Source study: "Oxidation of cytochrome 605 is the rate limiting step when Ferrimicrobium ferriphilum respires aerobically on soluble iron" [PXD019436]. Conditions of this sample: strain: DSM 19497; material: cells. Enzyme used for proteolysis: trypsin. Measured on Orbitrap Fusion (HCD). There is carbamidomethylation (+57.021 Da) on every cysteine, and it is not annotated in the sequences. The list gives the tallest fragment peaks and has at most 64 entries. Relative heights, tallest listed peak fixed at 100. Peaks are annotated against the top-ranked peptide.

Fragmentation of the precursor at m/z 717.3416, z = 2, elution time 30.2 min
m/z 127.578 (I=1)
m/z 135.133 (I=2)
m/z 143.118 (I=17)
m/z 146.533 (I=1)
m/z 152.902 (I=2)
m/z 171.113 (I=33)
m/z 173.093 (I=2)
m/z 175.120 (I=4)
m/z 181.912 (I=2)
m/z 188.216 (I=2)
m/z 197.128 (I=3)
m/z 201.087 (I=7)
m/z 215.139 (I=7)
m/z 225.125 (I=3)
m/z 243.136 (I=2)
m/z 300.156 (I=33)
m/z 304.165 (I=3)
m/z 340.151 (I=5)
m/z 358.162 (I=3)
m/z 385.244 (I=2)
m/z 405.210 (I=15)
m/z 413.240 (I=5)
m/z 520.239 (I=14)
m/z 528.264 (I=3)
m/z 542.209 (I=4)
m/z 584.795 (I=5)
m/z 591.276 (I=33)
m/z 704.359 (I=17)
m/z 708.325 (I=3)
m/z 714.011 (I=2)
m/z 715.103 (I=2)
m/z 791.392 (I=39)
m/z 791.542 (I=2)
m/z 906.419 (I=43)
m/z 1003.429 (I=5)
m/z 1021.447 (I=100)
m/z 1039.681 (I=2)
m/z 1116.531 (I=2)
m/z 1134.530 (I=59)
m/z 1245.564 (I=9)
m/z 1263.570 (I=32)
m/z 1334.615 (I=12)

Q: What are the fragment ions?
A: 1021.45: y9, 1134.53: y10, 906.42: y8, 791.39: y7, 591.28: y5, 300.16: b3, 171.11: b2, 1263.57: y11, 704.36: y6, 143.12: a2, 405.21: y3, 520.24: y4, 1334.62: y12, 1245.56: y11-H2O, 215.14: internal EL-CO, 201.09: internal AE, 1003.43: y9-H2O, 340.15: internal ELD-H2O, 413.24: b4, 175.12: y1, 225.13: internal EL-H2O, 358.16: internal ELD, 528.26: b5, 304.17: y2, 243.14: internal EL, 385.24: a4, 1116.53: y10-H2O, 173.09: internal AE-CO

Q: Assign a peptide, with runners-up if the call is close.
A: VAELDDSLADTER (prob. 99%)

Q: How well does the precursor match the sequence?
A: A theoretical m/z of 717.3414 puts the error at +0.3 ppm.

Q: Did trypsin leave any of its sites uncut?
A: Zero missed sites.

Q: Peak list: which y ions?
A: y1, y2, y3, y4, y5, y6, y7, y8, y9, y10, y11 and y12.